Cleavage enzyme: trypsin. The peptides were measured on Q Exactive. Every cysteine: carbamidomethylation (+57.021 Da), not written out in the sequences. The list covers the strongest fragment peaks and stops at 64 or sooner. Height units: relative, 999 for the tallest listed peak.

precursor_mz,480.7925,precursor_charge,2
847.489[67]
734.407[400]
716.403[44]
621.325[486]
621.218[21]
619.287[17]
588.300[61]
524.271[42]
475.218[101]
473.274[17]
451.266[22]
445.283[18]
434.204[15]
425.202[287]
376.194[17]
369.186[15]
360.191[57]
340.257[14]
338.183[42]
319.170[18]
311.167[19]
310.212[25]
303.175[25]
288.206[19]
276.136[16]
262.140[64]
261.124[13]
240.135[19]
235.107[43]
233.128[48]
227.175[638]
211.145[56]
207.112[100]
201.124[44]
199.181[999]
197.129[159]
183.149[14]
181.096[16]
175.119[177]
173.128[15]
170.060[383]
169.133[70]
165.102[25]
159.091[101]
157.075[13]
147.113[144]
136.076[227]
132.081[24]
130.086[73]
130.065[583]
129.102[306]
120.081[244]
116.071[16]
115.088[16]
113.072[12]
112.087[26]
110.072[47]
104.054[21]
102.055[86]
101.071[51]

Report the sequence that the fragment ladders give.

Converting the precursor at m/z 480.7925 (2+) to neutral mass gives 959.570 Da.

The y-ion series, read from the C-terminus, with a start of 19.018 (water plus a proton):
y1 147.113: +128.095 = K
y2 262.140: +115.027 = D
y3 425.202: +163.062 = Y
y4 524.271: +99.069 = V
y5 621.325: +97.054 = P
y6 734.407: +113.082 = L/I
y7 847.489: +113.082 = L/I
Whole peptide (MH+) minus the last y ion: 113.09 = L/I

The b ions, taken from the N-terminus, build up from a proton (1.007):
b2 227.175: +226.168 = tentatively L/I + L/I
b3 340.257: +113.082 = L/I

The peptide matched here is IILPVYDK; its mass is calculated as 959.569 Da. The mass differences alone cannot distinguish L from I.

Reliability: 0.99
Peak assignments: [(129.102, "y1-H2O"), (130.086, "y1-NH3"), (136.076, "Imm-Y"), (147.113, "y1"), (169.133, "internal-PV-CO"), (183.149, "internal-LP-CO"), (197.129, "internal-PV"), (199.181, "a2"), (211.145, "internal-LP"), (227.175, "b2"), (262.140, "y2"), (310.212, "internal-LPV"), (311.167, "y5 2+"), (340.257, "b3"), (360.191, "internal-PVY"), (425.202, "y3"), (473.274, "internal-LPVY"), (475.218, "internal-PVYD"), (524.271, "y4"), (621.325, "y5"), (716.403, "y6-H2O"), (734.407, "y6"), (847.489, "y7")]